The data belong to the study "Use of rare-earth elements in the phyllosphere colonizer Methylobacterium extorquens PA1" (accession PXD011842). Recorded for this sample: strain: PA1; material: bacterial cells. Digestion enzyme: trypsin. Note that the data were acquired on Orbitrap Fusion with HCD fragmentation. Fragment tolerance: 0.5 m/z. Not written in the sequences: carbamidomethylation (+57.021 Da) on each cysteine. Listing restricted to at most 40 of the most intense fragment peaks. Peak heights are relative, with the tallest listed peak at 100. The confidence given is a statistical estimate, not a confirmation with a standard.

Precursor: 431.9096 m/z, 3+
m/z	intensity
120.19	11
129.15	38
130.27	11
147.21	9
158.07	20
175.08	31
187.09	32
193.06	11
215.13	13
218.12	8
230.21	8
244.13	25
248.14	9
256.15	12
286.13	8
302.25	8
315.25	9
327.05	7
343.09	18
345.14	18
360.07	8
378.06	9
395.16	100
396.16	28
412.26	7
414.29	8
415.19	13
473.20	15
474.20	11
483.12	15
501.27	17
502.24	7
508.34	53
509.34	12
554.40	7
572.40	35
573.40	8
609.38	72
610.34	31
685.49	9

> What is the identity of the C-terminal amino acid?
R = arginine.

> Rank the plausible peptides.
VKDTGAITIGYR (0.99)

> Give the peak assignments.
* 158.07 = y1-17
* 175.08 = y1
* 315.25 = a3
* 343.09 = b7^2+ or b3
* 395.16 = y3
* 396.16 = y3 isotope
* 501.27 = b5
* 502.24 = b5 isotope
* 508.34 = y4
* 509.34 = y4 isotope
* 554.40 = b6-18
* 572.40 = b6
* 573.40 = b6 isotope
* 609.38 = y5
* 610.34 = y5 isotope
* 685.49 = b7